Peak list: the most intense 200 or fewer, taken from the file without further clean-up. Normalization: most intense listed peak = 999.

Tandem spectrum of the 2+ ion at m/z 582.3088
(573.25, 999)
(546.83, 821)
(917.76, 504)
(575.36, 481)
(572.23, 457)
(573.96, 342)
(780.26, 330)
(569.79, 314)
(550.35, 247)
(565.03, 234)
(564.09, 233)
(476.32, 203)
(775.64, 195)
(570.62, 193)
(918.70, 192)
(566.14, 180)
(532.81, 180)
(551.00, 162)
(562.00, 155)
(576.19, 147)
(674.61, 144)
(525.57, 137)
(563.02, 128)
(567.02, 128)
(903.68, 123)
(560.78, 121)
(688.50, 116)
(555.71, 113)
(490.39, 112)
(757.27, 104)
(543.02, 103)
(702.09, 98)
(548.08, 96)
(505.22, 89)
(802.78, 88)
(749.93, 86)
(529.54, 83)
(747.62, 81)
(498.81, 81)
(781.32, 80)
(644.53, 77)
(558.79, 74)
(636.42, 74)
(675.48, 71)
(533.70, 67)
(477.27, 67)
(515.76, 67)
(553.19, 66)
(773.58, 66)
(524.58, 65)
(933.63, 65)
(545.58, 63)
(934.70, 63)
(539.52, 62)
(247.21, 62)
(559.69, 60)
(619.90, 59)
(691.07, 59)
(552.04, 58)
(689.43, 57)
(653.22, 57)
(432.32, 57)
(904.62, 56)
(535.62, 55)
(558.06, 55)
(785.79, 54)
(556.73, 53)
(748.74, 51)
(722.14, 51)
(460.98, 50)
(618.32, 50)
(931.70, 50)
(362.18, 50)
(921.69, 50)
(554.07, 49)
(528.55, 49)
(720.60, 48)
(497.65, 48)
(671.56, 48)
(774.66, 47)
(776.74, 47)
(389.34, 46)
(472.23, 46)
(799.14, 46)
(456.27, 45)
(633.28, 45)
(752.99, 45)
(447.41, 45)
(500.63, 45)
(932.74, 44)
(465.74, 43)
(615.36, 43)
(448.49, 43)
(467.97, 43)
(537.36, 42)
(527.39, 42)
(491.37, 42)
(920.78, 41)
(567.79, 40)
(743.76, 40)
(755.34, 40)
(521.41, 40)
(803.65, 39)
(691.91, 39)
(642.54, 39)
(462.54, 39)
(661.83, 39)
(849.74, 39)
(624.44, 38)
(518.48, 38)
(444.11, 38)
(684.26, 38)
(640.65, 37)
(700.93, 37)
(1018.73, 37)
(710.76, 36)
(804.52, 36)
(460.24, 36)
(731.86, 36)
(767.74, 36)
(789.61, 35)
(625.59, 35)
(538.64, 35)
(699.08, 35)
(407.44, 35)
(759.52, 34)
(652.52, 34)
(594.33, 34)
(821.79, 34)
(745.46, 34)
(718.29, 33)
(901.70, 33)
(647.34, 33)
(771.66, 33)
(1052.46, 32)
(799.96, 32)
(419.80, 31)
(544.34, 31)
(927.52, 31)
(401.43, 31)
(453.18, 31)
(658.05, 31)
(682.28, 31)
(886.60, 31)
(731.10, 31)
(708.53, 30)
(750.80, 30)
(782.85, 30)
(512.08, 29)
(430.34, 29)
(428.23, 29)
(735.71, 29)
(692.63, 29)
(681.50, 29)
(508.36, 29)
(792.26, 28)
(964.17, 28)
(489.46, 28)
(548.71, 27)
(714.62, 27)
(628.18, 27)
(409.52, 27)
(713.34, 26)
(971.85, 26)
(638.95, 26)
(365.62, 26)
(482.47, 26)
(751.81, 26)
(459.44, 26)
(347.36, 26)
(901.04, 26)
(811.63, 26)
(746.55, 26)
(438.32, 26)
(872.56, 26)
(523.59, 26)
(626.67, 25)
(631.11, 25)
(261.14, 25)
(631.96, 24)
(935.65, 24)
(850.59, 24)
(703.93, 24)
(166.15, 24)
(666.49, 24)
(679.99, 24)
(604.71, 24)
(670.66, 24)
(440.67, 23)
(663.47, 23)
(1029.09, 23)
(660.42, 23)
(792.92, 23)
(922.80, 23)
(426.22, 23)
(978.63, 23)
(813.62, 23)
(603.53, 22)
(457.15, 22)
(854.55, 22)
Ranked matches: {"VM(+15.99)DQVVSTLR": "secure"}
Modified residues: oxidation on M2; Theoretical neutral mass: 1162.6016 Da; Intensity explained: 24%; Measured neutral mass: 1162.603 Da
Peak assignments:
389.34  y3
476.32  y4
477.27  y4 M+1
490.39  b4
491.37  b4 M+1
573.25  prec-H2O 2+
575.36  y5
576.19  y5 M+1
674.61  y6
675.48  y6 M+1
688.50  b6
689.43  b6 M+1
775.64  b7
776.74  b7 M+1
802.78  y7
803.65  y7 M+1
917.76  y8
918.70  y8 M+1

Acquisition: The sample derives from Selaginella moellendorffii. The sample: run type: fraction series; material: green tissue; extract: native protein extract, size exclusion chromatography; fraction: SEC fraction 06. The enzyme used for digestion was trypsin. Spectra were acquired on Orbitrap Fusion Lumos. Fragment m/z values are accurate only to about 0.5.